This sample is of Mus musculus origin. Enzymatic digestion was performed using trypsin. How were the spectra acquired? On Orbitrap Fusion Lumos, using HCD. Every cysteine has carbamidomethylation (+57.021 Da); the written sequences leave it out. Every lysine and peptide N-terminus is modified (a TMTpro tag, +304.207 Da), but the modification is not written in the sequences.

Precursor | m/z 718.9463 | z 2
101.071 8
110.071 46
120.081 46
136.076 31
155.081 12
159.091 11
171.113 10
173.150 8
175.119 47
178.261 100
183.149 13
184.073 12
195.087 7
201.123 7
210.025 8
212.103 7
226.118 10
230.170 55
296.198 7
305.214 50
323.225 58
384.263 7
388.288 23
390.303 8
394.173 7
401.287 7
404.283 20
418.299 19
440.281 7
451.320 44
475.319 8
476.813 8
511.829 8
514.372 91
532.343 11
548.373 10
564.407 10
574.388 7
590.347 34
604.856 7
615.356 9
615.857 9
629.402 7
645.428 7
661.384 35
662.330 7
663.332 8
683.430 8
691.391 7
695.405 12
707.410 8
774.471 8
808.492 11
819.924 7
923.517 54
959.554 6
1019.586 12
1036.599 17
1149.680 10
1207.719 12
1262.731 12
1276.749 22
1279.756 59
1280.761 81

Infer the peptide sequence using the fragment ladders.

The precursor m/z of 718.9463 at charge 2+ translates to a neutral mass of 1435.878 Da.

Here is the y series, read from the C-terminus and starting from water plus a proton (19.018):
y1 175.119: +156.101 = R
y3 401.287: +226.168 = perhaps L/I + L/I
y4 514.372: +113.085 = L/I
y5 629.402: +115.030 = D
y ion 1019.586: +390.184 = a stretch that the mass alone does not identify
What remains between the final y ion and the whole peptide (MH+)? 417.30 = L/I with the terminal +304.21

With a proton (1.007) as the starting point, the b ladder from the N-terminus reads:
b1 418.299: +417.292 = L/I with the terminal +304.21
b2 532.343: +114.044 = N
b3 695.405: +163.062 = Y
b4 808.492: +113.087 = L/I
b5 923.517: +115.025 = D
b6 1036.599: +113.082 = L/I
b7 1149.680: +113.081 = L/I
Delta mass, final b ion to full peptide (MH+ minus water): 269.19 = a gap, perhaps L/I + R

Joining the ladders at b 1149.680 and y 175.119: 113.09 = L/I

LNYLDILLR matches; calculated mass 1435.872 Da. The ladders do not distinguish L from I.

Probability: 0.99
Peak labels:
- immonium Y, 136.076
- y1, 175.119
- whole tag, 305.214
- y3-NH3, 384.263
- a1, 390.303
- y3, 401.287
- b1, 418.299
- y4, 514.372
- b2, 532.343
- y5, 629.402
- b3, 695.405
- b4, 808.492
- b5, 923.517
- y8, 1019.586
- b6, 1036.599
- b7, 1149.680